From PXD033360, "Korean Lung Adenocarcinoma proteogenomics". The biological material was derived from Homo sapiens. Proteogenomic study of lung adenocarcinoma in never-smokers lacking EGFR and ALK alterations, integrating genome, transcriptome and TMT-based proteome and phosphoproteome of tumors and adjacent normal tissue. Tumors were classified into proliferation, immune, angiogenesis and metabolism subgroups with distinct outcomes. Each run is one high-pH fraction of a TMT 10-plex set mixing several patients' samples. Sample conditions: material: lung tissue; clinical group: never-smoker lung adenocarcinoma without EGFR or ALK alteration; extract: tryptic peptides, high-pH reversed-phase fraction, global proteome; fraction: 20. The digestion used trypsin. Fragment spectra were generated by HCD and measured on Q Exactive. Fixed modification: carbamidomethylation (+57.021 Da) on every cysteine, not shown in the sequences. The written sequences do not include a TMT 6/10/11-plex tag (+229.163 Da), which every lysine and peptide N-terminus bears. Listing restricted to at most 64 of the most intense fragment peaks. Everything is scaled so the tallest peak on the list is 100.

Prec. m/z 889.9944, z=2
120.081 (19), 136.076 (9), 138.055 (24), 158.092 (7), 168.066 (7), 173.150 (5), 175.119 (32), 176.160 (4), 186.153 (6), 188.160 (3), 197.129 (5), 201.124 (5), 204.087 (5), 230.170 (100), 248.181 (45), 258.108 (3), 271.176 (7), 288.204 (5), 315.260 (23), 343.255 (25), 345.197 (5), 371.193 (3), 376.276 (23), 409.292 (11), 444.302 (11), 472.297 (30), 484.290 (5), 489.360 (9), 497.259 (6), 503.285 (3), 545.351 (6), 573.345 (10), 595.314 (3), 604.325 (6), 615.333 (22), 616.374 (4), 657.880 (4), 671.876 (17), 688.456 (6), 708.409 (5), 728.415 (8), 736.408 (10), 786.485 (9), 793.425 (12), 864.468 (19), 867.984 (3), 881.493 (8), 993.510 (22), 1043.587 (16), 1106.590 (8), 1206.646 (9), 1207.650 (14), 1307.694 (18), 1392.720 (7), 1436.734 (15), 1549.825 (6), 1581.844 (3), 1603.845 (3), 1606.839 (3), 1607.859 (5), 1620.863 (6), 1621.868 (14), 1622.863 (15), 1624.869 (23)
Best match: LETYGAELTANVLR
How sure: 99%
PTMs: only the fixed ones
Chemical formula: C76[13C]4H132N19[15N]O25
Calculated monoisotopic mass: 1777.9777 Da
Backbone bonds with an ion: 12 of 13
Neutral mass: 1777.974 Da
Cleavage: one end was not made by the enzyme
Order not fixed by the main ion series: A10-N11
What each peak is:
175.12,y_1
288.20,y_2
786.49,y_7
1043.59,y_10
1206.65,y_11
1307.69,y_12
1436.73,y_13
343.26,b_1
472.30,b_2
573.35,b_3
736.41,b_4
793.43,b_5
864.47,b_6
993.51,b_7
1106.59,b_8
1207.65,b_9
1392.72,b_11
158.09,y_1-NH3
271.18,y_2-NH3
484.29,y_4-NH3
595.31,y_11-NH3^2
315.26,a_1
444.30,a_2
545.35,a_3
708.41,a_4
258.11,internal GAE
371.19,internal GAEL
136.08,Imm-Y
230.17,cleaved tag